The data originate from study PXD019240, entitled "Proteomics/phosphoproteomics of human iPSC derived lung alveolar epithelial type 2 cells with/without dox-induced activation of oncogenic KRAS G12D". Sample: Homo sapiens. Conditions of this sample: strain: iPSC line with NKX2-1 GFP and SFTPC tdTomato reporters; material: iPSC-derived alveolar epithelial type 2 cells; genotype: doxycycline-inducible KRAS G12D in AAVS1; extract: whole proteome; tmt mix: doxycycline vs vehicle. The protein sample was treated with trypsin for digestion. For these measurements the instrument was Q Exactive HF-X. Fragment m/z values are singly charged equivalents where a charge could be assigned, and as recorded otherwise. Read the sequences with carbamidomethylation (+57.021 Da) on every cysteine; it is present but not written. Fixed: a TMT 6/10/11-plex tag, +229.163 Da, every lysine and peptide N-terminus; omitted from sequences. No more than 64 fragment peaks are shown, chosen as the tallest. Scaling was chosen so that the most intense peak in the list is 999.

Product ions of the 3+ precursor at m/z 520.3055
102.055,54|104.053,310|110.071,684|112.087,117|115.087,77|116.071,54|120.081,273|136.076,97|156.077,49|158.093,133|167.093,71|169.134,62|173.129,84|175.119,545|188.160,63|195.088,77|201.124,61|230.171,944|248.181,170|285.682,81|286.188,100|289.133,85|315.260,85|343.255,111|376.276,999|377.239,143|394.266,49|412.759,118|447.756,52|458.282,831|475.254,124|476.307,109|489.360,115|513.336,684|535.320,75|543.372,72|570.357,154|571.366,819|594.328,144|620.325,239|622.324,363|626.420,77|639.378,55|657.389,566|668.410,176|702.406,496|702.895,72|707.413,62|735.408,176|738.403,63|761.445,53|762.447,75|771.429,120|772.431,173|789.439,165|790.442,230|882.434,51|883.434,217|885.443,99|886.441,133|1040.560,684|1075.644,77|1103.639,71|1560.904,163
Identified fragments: 376.276 = y1 +K | 513.336 = y2 +H | 570.357 = y3 +G | 285.682 = y3^2 | 657.389 = y4 +S | 343.255 = b1 +I | 458.282 = b2 +D | 571.366 = b3 +L | 702.406 = b4 +M | 789.439 = b5 +S | 639.378 = y4-H2O | 771.429 = b5-H2O | 315.260 = a1 | 543.372 = a3 | 761.445 = a5 | 167.093 = int(GH-CO) | 173.129 = int(SI-CO) | 195.088 = int(GH) | 201.124 = int(SI) | 104.053 = immonium M | 110.071 = immonium H | 230.171 = intact tag
Peptide call: IDLMSISGHK
How sure: 99%
Chemical formula: C63[13C]8H121N15[15N]2O19S
Calculated monoisotopic mass: 1557.8954 Da
Mass error: -0.5 ppm
Bonds covered: 9 of 9
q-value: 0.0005
Protein match: Cysteine desulfurase (NFS1, Q9Y697)
Position in protein: 249-258
Species: Homo sapiens